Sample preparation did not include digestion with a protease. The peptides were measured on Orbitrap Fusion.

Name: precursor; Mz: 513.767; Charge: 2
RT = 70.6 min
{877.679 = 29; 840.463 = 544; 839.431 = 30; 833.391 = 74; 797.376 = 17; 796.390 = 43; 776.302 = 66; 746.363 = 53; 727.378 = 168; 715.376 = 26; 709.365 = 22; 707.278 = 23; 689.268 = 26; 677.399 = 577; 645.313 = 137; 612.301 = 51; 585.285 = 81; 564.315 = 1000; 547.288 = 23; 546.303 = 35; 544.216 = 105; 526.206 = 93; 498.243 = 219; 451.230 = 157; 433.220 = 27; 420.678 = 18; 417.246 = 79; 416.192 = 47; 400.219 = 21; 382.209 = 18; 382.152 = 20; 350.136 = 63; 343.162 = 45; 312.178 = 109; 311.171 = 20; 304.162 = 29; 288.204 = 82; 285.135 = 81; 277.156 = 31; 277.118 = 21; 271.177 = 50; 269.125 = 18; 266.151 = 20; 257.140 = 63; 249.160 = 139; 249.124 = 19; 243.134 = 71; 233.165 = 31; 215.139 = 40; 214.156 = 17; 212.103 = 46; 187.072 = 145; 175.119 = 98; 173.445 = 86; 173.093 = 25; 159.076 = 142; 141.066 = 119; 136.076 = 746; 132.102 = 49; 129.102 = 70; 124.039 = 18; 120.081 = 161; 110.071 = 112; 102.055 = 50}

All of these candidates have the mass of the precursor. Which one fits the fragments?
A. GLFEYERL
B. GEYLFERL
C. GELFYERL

Final answer: B, GEYLFERL.

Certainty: secure, 99%
Peak identities:
* 102.055 = Imm-E
* 120.081 = Imm-F
* 132.102 = y1
* 136.076 = Imm-Y
* 159.076 = a2
* 187.072 = b2
* 249.124 = internal FE-CO
* 249.160 = internal YL-CO
* 271.177 = y2-NH3
* 277.118 = internal FE
* 277.156 = internal YL
* 288.204 = y2
* 350.136 = b3
* 400.219 = y3-NH3
* 417.246 = y3
* 433.220 = internal FER
* 546.303 = y4-H2O
* 547.288 = y4-NH3
* 564.315 = y4
* 677.399 = y5
* 840.463 = y6